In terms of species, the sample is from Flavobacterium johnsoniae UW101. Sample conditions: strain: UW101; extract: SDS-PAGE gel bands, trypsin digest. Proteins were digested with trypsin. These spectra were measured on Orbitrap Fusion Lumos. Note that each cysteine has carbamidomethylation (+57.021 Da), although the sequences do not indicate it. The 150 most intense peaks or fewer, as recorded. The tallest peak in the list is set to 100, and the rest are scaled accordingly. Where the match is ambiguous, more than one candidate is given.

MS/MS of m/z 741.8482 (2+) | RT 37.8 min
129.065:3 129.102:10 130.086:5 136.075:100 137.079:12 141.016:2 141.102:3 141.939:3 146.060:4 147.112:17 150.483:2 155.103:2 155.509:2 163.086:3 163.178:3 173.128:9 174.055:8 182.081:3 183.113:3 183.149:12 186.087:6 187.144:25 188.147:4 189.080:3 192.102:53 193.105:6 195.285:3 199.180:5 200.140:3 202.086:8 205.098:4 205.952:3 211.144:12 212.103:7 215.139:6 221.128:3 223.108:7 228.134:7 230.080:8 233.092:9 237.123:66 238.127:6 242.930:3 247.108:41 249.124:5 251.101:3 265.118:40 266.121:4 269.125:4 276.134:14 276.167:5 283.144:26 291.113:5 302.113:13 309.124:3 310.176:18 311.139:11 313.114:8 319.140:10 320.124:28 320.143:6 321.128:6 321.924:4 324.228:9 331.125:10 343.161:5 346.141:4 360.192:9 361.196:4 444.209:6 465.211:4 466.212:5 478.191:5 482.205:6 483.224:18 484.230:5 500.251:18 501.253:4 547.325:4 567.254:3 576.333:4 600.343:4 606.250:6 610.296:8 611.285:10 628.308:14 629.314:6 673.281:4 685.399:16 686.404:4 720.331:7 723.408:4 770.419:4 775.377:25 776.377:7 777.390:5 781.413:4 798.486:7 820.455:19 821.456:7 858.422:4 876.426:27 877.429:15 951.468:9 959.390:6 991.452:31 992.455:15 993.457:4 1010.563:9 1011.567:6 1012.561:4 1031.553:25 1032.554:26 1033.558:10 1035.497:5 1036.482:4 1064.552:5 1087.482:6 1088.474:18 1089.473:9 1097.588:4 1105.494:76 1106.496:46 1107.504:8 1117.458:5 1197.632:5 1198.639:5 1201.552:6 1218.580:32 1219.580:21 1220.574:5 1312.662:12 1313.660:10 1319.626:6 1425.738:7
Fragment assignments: y1-H2O 129.10, y1-NH3 130.09, Y immonium 136.08, Y immonium 13C 137.08, y1 147.11, internal-TI-CO 187.14, internal-TI-CO 13C 188.15, internal-IN-CO 200.14, internal-TI 215.14, internal-TF-CO 221.13, internal-IN 228.13, a2 237.12, a2 13C 238.13, b2-H2O 247.11, internal-TF 249.12, b2 265.12, b2 13C 266.12, internal-FQ 276.13, y2 310.18, internal-NDT-H2O 313.11, internal-QW[+3.9949] 319.14, internal-NDT 331.13, internal-IND 343.16, b3-H2O 360.19, b3-H2O 13C 361.20, internal-TIND 444.21, internal-FQW[+3.9949] 466.21, internal-NDTF 478.19, internal-QW[+3.9949]Y 482.21, y3-NH3 483.22, y3-NH3 13C 484.23, y3 500.25, y3 13C 501.25, internal-TFQW[+3.9949] 567.25, y4-H2O 610.30, y4-NH3 611.29, y4 628.31, y4 13C 629.31, y5 775.38, y5 13C 776.38, y6-H2O 858.42, y6 876.43, y6 13C 877.43, y7 991.45, y7 13C 992.46, y7 13C2 993.46, y8-H2O 1087.48, y8-NH3 1088.47, y8-NH3 13C 1089.47, y8 1105.49, y8 13C 1106.50, y8 13C2 1107.50, y9-NH3 1201.55, y9 1218.58, y9 13C 1219.58, y9 13C2 1220.57, y10 1319.63
First choice: YTINDTFQW[+3.9949]YK (confidence 90%)
PTMs: oxidation to kynurenine on W9; Elemental formula: C70H95N15O21; Calculated mass: 1481.6827 Da; Bond coverage: 10 of 10; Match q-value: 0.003; Protein's organism: Flavobacterium johnsoniae